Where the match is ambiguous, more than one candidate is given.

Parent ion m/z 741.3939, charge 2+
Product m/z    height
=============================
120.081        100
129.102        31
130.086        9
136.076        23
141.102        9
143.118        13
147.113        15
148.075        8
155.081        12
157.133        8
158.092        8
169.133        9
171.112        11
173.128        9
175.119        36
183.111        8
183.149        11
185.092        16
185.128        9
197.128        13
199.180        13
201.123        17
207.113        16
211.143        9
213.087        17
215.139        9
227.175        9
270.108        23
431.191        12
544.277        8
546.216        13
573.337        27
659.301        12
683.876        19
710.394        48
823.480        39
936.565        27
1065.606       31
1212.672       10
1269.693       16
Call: N(+0.98)PGFEIIHGLLDR (prob. 99%)
Elemental formula: C67H104N18O20
Calculated mass: 1480.7674 Da
Error: +3.9 ppm
Backbone bonds with an ion: 9 of 12
Source protein: Phenylalanine--tRNA ligase beta subunit (FARSB, Q9NSD9)
Protein positions: 505-517
Organism: Homo sapiens
Neutral mass: 1480.773 Da
Residues whose order the peaks leave open: G9-D12
Interpreted peaks:
m/z 120.081: imm F
m/z 143.118: GL-CO internal
m/z 155.081: PG internal
m/z 158.092: y1-NH3+
m/z 171.112: GL internal
m/z 175.119: y1+
m/z 185.092: a2+
m/z 199.180: II-CO internal
m/z 213.087: b2+
m/z 227.175: II internal
m/z 270.108: b3+
m/z 431.191: PGFE internal
m/z 544.277: PGFEI internal
m/z 546.216: b5+
m/z 573.337: y5+
m/z 659.301: b6+
m/z 683.876: y12++
m/z 710.394: y6+
m/z 823.480: y7+
m/z 936.565: y8+
m/z 1065.606: y9+
m/z 1212.672: y10+
m/z 1269.693: y11+

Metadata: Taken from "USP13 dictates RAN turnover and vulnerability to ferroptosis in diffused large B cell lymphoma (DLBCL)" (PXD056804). The sample was sourced from Homo sapiens. enzyme=trypsin. Instrument = Q Exactive; fragmentation = HCD.